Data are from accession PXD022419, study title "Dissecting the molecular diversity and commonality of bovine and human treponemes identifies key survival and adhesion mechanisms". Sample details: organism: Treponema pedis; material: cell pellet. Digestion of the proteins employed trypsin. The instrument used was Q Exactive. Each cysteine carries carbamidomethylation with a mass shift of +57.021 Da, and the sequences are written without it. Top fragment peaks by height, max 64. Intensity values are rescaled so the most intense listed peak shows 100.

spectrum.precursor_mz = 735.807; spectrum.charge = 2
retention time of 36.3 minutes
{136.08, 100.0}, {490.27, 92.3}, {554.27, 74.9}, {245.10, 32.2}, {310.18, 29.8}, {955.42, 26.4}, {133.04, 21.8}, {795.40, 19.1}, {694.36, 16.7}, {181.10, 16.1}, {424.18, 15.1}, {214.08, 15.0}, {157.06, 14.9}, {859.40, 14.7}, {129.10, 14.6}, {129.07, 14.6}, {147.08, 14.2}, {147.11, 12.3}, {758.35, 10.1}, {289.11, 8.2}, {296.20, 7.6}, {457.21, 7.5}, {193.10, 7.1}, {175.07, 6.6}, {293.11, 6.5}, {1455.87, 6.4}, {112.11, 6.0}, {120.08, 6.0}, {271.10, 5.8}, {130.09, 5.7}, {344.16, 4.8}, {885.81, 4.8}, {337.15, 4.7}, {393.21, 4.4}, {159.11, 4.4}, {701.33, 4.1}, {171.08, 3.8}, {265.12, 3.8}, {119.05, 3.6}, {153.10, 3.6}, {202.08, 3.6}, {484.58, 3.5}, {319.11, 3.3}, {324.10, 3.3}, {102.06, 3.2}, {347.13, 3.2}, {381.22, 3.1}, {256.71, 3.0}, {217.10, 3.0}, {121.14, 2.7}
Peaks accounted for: 120.08 [imm. F], 129.10 [y1-H2O], 130.09 [y1-NH3], 133.04 [imm. C(cam)], 136.08 [imm. Y], 147.08 [a2], 147.11 [y1], 157.06 [b2-H2O], 175.07 [b2], 202.08 [internal SGG], 214.08 [b3-H2O], 217.10 [internal PM[Oxidation]-CO], 245.10 [internal PM[Oxidation]], 271.10 [b4-H2O], 289.11 [b4], 310.18 [y2], 319.11 [internal CTG], 324.10 [internal YC], 393.21 [y3-CH4SO], 457.21 [y3], 490.27 [y4-CH4SO], 554.27 [y4], 694.36 [y6-CH4SO], 701.33 [y5], 758.35 [y6], 795.40 [y7-CH4SO], 859.40 [y7]
Interpretation: SSGGYCTGFPM[Oxidation]YK (0.99)
Theoretical neutral mass: 1469.5955 Da
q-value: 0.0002
Protein match: Oligoendopeptidase F (TPE_0617, S5ZYI4)
Position in protein: 336-348